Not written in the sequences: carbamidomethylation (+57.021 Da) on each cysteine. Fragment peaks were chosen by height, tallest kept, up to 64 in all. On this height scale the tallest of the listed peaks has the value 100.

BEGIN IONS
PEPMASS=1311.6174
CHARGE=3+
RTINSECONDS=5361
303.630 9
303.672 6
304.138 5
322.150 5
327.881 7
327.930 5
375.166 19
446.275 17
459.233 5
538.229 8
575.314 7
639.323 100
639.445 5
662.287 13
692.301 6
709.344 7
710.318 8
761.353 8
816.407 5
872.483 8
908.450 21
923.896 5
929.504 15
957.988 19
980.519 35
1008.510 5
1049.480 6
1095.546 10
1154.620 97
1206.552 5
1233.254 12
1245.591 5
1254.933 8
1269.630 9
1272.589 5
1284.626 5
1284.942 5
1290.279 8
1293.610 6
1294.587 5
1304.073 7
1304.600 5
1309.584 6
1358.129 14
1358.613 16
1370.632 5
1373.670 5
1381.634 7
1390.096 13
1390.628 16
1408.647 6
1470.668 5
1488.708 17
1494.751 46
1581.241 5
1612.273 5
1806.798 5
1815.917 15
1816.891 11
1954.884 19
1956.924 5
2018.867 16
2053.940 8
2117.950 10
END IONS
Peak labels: 446.275 y3 +WLK, 575.314 y4 +E, 872.483 y7 +PSL, 929.504 y8 +G, 1154.620 y10 +PQ, 1269.630 y11 +D, 1494.751 y13 +PQ, 816.407 y14 2+ +H, 1815.917 y16 +PS, 908.450 y16 2+, 957.988 y17 2+ +V, 1612.273 y29 2+, 710.318 b6, 1373.670 b12, 1488.708 b13 +D, 1806.798 b16 +GNM(+15.99), 2018.867 b18 +PD, 2117.950 b19 +V, 1390.096 b25 2+, 692.301 b6-H2O, 1954.884 b18-CH4SO, 2053.940 b19-CH4SO, 1290.279 precursor-CH4SO 3+, 304.138 internal-PSH-H2O, 322.150 internal-PSH, 375.166 internal-PYN, 538.229 internal-PYNY, 662.287 internal-PSHPQD
Putative IDs:
- ATPYNYPVPVRDDGNM(+15.99)PDVPSHPQDPQGPSLEWLK, probability 90%
Formula: C175H258N46O56S
Monoisotopic mass: 3931.8476 Da
Mass error: -4.4 ppm
Matched intensity: 53%
Bonds covered: 14 of 34
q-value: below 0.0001
Observed mass: 3931.830 Da
Order not fixed by the main ion series: A1-Y6, P7-D12, G14-M16, P17-D18, P20-S21, P23-Q24, P26-Q27, P29-L31, W33-K35

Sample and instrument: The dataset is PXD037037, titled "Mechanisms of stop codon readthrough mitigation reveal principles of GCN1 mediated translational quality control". The study covers Caenorhabditis elegans and Homo sapiens. Protein cleavage by trypsin. Data were collected with HCD fragmentation on Q Exactive HF.